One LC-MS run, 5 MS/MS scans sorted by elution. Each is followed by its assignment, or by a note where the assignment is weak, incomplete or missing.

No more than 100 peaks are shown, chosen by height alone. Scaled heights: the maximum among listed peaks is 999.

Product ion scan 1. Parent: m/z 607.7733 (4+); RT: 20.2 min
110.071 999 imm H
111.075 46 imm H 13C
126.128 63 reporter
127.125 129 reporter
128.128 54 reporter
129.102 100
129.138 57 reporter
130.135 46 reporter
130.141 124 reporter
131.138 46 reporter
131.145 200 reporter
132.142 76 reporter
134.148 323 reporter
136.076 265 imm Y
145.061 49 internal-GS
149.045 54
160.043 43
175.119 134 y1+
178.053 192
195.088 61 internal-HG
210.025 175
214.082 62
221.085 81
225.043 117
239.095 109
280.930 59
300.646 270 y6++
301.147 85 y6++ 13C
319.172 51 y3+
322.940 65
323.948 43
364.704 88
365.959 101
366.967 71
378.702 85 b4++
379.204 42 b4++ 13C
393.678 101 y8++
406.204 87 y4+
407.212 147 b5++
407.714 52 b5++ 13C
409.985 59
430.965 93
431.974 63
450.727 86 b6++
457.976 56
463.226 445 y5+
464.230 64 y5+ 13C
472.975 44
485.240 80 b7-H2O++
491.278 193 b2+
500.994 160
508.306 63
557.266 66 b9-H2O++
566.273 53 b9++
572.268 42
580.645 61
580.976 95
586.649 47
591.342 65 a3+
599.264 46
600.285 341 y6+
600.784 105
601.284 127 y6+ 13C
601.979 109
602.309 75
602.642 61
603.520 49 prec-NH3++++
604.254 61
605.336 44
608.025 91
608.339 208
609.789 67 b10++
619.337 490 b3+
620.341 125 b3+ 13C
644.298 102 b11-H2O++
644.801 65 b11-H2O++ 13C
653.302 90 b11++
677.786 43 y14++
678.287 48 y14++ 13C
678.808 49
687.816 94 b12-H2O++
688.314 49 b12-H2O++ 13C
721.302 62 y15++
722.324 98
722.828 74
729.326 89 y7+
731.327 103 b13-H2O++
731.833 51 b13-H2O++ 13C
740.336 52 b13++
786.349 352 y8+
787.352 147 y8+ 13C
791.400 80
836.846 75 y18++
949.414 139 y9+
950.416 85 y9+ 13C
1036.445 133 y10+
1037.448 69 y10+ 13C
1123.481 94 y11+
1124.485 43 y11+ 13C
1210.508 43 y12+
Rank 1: [TMTpro]-GEQHGSSSGSSSSYGQ[Deamidated]HGSGSR
Confidence: 0.99
Next best: none
Mods: a TMTpro tag on the N-terminus and deamidation on Q16

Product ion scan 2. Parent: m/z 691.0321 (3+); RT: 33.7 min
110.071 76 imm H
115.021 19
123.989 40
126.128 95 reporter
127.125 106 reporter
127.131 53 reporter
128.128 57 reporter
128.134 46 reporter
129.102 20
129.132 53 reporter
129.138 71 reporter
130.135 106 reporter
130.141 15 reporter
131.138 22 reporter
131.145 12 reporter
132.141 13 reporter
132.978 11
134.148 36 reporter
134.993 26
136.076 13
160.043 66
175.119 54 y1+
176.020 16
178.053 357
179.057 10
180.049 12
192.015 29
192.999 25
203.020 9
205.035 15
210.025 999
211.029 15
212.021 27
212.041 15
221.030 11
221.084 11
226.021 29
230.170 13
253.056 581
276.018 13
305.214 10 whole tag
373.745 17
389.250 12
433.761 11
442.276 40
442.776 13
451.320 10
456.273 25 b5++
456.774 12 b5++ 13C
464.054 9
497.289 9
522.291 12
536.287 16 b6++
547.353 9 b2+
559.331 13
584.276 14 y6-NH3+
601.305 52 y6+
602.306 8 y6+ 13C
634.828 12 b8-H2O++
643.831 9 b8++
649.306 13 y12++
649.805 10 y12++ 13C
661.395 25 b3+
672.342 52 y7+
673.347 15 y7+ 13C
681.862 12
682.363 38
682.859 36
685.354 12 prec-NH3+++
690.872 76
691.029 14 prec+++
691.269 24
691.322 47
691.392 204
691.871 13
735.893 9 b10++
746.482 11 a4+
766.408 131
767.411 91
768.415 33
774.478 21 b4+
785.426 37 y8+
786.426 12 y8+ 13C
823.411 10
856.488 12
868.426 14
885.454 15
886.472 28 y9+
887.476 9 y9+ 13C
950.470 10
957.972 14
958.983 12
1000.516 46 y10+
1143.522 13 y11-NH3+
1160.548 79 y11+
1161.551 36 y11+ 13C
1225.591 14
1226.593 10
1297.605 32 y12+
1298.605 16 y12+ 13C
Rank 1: [TMTpro]-KNNIHC[Carbamidomethyl]NTIAPNAGSR
Confidence: 0.75
Next best: K[TMTpro]NNIHC[Carbamidomethyl]NTIAPNAGSR (0.20)
These differ only in where the modification sits.

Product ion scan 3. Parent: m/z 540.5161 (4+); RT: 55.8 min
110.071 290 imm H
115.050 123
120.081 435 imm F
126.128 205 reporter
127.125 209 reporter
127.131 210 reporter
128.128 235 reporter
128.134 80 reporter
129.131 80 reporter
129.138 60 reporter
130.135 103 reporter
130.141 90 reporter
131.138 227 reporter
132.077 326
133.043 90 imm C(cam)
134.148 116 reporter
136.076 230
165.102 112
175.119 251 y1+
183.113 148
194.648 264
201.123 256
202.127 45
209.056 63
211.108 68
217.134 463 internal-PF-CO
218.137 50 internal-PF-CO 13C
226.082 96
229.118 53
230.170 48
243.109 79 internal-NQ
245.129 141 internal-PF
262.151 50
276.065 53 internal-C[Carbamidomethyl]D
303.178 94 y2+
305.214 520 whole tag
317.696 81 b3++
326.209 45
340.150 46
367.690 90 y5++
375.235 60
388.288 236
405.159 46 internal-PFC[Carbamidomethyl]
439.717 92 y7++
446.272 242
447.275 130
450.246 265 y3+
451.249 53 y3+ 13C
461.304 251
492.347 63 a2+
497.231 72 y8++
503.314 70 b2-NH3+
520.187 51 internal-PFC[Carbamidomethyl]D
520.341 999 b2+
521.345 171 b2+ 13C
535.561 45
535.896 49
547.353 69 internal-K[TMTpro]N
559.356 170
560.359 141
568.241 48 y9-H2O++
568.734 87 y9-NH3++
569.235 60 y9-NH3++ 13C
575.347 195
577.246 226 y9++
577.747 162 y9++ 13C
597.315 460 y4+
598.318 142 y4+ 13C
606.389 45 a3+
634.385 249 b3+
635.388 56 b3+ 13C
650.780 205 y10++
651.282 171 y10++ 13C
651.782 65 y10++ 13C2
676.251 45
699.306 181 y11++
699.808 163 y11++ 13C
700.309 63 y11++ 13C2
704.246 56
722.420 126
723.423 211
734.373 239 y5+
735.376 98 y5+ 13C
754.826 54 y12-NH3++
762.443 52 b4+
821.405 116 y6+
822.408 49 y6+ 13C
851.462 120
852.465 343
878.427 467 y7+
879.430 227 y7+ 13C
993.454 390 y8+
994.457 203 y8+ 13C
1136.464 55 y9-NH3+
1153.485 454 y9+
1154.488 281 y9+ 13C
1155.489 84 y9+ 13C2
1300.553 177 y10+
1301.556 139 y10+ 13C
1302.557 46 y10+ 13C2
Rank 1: SK[TMTpro]NQPFC[Carbamidomethyl]DGSHFFQR
Confidence: 0.99
Next best: none
Mods: a TMTpro tag on K2 and carbamidomethylation on C7

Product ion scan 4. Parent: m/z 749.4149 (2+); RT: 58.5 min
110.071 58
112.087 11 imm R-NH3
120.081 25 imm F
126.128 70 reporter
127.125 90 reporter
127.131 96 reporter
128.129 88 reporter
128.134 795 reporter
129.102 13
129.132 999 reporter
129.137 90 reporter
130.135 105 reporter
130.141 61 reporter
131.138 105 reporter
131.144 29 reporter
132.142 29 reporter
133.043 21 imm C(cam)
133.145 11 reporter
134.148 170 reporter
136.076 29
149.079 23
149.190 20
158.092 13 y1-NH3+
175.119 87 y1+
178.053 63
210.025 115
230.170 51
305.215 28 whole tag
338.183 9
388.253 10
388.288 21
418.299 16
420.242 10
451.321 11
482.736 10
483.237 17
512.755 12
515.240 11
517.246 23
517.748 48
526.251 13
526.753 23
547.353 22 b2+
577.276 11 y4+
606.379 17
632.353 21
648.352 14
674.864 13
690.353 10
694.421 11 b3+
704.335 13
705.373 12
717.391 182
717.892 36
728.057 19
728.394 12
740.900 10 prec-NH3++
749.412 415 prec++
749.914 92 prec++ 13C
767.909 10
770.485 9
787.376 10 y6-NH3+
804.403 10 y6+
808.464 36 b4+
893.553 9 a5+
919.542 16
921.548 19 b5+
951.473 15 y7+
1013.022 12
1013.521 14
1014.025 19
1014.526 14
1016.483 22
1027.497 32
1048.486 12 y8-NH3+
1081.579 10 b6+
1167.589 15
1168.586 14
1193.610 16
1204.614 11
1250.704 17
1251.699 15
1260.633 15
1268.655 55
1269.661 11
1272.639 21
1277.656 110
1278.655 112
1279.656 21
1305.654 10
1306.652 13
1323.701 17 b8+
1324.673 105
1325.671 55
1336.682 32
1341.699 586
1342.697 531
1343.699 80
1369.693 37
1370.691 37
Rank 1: K[TMTpro]NFNIC[Carbamidomethyl]LER
Confidence: 0.85
Next best: none
Mods: a TMTpro tag on K1 and carbamidomethylation on C6

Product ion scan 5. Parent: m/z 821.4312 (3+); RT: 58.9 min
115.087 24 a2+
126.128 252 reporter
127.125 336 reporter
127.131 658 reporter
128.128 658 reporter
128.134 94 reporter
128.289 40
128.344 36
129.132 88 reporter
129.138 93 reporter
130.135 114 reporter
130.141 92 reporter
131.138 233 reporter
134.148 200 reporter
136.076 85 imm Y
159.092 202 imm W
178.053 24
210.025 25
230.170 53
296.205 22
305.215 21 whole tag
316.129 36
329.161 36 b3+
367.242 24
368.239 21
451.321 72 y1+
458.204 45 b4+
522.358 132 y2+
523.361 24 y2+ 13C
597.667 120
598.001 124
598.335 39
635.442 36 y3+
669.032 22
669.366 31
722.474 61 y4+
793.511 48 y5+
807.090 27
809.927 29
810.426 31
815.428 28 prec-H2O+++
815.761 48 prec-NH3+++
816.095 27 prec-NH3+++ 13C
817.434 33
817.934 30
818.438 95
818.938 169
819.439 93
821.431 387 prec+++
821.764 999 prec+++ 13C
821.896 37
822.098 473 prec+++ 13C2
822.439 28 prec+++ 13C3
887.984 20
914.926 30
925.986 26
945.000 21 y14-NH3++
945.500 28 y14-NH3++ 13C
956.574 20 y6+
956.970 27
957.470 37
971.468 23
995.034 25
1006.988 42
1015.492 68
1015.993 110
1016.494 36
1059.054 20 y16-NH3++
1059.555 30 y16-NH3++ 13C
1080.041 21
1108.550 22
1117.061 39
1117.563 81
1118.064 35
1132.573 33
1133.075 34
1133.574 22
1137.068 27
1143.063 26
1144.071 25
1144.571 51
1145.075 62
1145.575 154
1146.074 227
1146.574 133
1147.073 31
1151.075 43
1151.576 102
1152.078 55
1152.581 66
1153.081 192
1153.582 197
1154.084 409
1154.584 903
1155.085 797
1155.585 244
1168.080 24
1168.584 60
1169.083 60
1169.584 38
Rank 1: AAWEVDSGRRNTYYASIAK[TMTpro]
Confidence: 0.99
Next best: none
Mods: a TMTpro tag on K19

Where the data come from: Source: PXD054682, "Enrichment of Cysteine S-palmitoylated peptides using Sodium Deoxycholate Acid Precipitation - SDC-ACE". The study covers Acyrthosiphon pisum and Mus musculus. Conditions of this sample: material: tissue membrane protein fraction (pooled TMT mix of six tissues); tmt channels: kidney, heart, brain, liver, brown adipose tissue, white adipose tissue (2 replicates each), tissue mixture; extract: SDC-ACE enriched de-palmitoylated peptides; method: TMTpro labelling, high pH RP fractionation, Orbitrap Exploris 480, HCD; fraction: high pH fraction 04. Protein digestion was performed with trypsin. Fragmented using HCD.